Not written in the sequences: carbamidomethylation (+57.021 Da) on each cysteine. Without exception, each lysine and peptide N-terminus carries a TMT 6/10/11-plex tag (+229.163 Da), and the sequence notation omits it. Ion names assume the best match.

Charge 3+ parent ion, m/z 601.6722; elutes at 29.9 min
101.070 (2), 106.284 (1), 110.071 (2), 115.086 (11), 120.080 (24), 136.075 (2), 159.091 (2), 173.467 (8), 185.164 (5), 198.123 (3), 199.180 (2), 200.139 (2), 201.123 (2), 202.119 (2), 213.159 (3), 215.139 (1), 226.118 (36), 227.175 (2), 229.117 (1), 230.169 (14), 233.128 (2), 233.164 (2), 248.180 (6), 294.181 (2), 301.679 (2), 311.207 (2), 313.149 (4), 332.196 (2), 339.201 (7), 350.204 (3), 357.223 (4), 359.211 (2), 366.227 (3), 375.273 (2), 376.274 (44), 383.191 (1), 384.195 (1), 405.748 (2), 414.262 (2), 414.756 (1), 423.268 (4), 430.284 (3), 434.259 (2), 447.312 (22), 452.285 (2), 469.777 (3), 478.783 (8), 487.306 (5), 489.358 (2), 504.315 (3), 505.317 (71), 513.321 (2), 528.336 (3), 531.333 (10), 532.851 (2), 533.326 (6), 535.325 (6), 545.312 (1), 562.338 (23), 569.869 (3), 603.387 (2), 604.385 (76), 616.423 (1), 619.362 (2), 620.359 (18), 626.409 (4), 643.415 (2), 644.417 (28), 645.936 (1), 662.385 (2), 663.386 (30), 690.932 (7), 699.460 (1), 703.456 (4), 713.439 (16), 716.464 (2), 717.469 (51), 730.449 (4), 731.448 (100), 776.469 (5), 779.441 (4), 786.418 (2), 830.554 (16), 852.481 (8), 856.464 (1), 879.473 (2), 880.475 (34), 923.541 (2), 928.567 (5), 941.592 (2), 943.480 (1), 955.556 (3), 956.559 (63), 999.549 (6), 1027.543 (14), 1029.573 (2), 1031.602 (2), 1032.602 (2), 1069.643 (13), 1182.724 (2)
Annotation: 120.080 (F immonium); 136.075 (Y immonium); 230.169 (whole tag); 332.196 (y_4(2+)); 376.274 (y_1); 430.284 (y_2-NH3); 434.259 (b_2); 447.312 (y_2); 533.326 (b_3); 545.312 (y_3-NH3); 562.338 (y_3); 620.359 (b_4); 663.386 (y_4); 776.469 (y_5); 852.481 (a_6); 880.475 (b_6); 923.541 (y_6); 999.549 (a_7); 1027.543 (b_7)
Sequence: GFVSPYFITDAK
Confidence: near certain
Elemental formula: C81[13C]8H133N15[15N]2O22; Monoisotopic mass: 1802.0020 Da; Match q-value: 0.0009; Observed mass: 1801.995 Da; Order not shown by the fragments: G1-F2, P5-Y6

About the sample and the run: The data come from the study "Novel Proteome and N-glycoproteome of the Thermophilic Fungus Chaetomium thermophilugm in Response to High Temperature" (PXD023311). Origin (species): Thermochaetoides thermophila. Recorded for this sample: strain: CGMCC 3.17990; material: mycelium; medium: CCM medium; time: 3 days growth; temperature: 30, 50 and 55 °C mixed in one TMT set; fraction: 17. The digest was prepared with trypsin. The fragmentation method was HCD, and the measurements were made on Q Exactive Plus.